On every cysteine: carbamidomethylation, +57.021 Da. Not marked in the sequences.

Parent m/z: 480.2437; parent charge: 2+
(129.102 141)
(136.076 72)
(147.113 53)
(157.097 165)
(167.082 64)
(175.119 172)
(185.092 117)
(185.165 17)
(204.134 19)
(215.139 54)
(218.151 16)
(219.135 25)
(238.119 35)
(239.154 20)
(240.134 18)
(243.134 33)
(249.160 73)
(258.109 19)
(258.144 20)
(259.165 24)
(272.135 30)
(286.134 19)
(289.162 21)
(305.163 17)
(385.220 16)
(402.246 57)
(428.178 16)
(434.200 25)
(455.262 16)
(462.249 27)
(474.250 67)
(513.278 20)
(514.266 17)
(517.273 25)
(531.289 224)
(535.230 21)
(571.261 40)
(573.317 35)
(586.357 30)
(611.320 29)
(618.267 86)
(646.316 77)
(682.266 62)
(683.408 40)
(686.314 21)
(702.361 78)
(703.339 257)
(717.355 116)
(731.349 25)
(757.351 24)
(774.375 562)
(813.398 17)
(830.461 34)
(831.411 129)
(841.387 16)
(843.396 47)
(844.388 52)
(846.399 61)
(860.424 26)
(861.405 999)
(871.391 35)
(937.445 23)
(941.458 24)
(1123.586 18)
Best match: IEAEVQDR
Reliability: highly likely, 90%
Other contenders: none
Mods: none; Molecular formula: C39H66N12O16; Explained intensity: 12%; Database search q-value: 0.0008; Neutral mass: 958.473 Da; Order not fixed by the main ion series: V5-D7
What each peak is: 175.119 -> y1, 717.355 -> y6, 646.316 -> y5, 846.399 -> y7, 215.139 -> a2, 243.134 -> b2, 272.135 -> y2-H2O, 517.273 -> y4

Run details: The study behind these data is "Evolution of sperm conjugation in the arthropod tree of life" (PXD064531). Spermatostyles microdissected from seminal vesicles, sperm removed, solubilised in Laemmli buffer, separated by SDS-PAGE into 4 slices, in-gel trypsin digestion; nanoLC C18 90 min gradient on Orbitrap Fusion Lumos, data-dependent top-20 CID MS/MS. Digestion of the proteins employed trypsin. The measurements were made on Orbitrap Fusion Lumos.